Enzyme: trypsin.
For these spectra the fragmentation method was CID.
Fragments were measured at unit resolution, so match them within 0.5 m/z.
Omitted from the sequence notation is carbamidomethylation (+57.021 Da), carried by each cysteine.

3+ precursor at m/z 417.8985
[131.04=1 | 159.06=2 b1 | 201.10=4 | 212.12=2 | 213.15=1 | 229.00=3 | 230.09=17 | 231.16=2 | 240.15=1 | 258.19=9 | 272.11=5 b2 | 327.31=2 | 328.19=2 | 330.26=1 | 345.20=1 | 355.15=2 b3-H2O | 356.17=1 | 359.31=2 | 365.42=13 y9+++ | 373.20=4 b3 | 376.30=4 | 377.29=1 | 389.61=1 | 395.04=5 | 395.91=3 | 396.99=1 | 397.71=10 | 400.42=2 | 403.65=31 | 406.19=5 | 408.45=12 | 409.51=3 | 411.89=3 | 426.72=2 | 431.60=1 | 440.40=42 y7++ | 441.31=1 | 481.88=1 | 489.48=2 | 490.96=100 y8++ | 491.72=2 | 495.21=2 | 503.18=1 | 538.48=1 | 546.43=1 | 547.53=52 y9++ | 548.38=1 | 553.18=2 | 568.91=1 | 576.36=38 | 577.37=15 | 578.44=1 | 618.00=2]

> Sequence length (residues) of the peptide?
Residues: 10.

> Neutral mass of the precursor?
The calculation (m/z − 1.00728) × 3 returns 1250.674 Da.

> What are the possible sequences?
[Carbamyl]-DITGYRSIRK
Estimated confidence: 85%

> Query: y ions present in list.
y7, y8 and y9.

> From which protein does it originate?
Putative cysteine protease YraA (yraA, O06006), residues 119 to 128.